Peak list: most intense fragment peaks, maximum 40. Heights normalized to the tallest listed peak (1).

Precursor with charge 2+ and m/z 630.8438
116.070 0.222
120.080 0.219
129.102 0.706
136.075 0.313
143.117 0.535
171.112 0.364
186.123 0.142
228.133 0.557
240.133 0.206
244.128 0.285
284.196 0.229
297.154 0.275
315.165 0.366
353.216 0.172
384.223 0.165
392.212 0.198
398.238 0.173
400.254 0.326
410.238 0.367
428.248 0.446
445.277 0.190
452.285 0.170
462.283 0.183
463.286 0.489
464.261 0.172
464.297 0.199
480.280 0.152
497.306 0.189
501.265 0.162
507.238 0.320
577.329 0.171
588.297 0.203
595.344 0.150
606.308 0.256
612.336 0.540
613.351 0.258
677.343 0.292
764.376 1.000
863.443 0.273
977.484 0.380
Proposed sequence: GILNVSAVDKSTG [99%]
Elemental formula: C53H93N15O20
Calculated mass: 1259.6721 Da
Bond coverage: 8 of 12
From protein: Heat shock cognate 71 kDa protein (HSPA8, P11142)
Measured neutral mass: 1259.673 Da
Ions assigned: 764.376 y8 | 143.117 a2 | 977.484 y10 | 171.112 b2 | 507.238 y5 | 677.343 y7 | 863.443 y9 | 606.308 y6 | 284.196 b3 | 588.297 y6-18 | 392.212 y4 | 497.306 b5 | 398.238 b4 | 480.280 b5-17

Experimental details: Sample species: Homo sapiens. Conditions of this sample: material: tumor tissue; clinical group: clear cell renal cell carcinoma; extract: HLA class II peptides (Tü39 and L243 immunoprecipitation). No protease digestion was performed before the peptides were measured. The instrument in this experiment was LTQ Orbitrap; ions were fragmented by HCD.